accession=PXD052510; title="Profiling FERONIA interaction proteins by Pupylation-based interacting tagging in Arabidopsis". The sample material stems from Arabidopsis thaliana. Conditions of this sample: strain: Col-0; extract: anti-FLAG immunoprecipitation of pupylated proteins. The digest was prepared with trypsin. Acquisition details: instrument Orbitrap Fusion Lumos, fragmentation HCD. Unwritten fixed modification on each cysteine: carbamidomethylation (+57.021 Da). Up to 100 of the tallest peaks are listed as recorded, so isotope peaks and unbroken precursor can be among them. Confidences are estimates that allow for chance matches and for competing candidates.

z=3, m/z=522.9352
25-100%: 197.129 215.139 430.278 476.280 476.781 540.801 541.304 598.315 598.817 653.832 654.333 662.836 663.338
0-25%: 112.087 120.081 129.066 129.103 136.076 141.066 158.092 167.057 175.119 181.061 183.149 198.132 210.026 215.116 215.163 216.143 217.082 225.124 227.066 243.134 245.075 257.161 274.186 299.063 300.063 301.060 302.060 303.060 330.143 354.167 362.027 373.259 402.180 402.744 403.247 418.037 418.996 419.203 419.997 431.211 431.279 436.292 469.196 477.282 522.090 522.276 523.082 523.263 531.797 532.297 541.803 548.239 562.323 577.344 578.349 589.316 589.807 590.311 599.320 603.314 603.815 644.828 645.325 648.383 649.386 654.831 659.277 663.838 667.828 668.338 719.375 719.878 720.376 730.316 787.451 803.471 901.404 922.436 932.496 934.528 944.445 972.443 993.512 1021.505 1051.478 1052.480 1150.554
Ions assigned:
175.119,y1 +R
274.186,y2 +V
373.259,y3 +V
430.278,y4 +G
577.344,y5 +F
648.383,y6 +A
402.744,y7++ +R
476.280,y8++ +F
540.801,y9++ +E
598.315,y10++ +D
662.836,y11++ +E
719.375,y12++ +L
243.134,b2 +EL
158.092,y1-NH3
257.161,y2-NH3
787.451,y7-NH3
934.528,y8-NH3
531.797,y9-H2O++
589.807,y10-NH3++
653.832,y11-H2O++
225.124,b2-H2O
354.167,b3-H2O
469.196,b4-H2O
901.404,b7-H2O
972.443,b8-H2O
215.139,a2
217.082,ED-CO internal
227.066,ED-H2O internal
245.075,ED internal
112.087,imm. R-NH3
120.081,imm. F
216.143,a2 iso1
403.247,y7++ iso1
431.279,y4 iso1
476.781,y8++ iso1
477.282,y8++ iso2
532.297,y9-H2O++ iso1
541.304,y9++ iso1
541.803,y9++ iso2
578.349,y5 iso1
590.311,y10-NH3++ iso1
598.817,y10++ iso1
599.320,y10++ iso2
649.386,y6 iso1
654.333,y11-H2O++ iso1
654.831,y11-H2O++ iso2
663.338,y11++ iso1
663.838,y11++ iso2
719.878,y12++ iso1
720.376,y12++ iso2
Rank 1: ELEDEFRAFGVVR, probability 99%
Modifications: none | Mass error: -0.0 ppm | Matched intensity: 75% | Backbone bonds with an ion: 12 of 12 | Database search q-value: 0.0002 | Stretches of unproven order: none